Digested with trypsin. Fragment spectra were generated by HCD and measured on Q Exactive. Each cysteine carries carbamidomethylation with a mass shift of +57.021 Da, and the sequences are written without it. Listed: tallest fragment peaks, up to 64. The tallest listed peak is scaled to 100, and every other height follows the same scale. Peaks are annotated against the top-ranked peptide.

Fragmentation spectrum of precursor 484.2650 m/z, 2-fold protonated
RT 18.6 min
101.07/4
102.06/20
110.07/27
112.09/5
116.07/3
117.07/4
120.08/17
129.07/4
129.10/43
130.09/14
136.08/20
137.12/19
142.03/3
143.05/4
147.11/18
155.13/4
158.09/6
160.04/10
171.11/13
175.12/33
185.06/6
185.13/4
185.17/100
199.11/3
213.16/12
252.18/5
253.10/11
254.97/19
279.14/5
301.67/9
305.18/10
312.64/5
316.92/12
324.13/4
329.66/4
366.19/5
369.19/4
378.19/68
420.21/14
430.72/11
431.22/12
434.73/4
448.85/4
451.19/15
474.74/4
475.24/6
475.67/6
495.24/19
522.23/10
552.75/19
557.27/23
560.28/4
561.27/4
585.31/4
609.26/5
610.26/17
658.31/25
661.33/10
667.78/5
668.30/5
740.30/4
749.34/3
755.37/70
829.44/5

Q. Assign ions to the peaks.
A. 147.11: y1 +K, 305.18: y3 +AS, 420.21: y4 +D, 557.27: y5 +H, 279.14: y5^2+, 658.31: y6 +T, 329.66: y6^2+, 755.37: y7 +P, 378.19: y7^2+, 434.73: y8^2+ +L, 213.16: b2 +VL, 129.10: y1-H2O, 130.09: y1-NH3, 369.19: y7-H2O^2+, 185.17: a2, 171.11: int PT-CO, 199.11: int PT, 253.10: int HD, 324.13: int HDA, 522.23: int PTHDA, 609.26: int PTHDAS, 110.07: imm. H

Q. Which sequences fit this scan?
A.
1. VLPTHDASK (almost certain, 99%)

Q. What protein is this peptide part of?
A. Filamin-A (FLNA, P21333, Homo sapiens), residues 1539 to 1547.

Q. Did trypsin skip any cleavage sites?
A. No missed cleavages.

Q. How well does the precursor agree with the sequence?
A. Theoretical m/z = 484.2640, thus error = +2.1 ppm.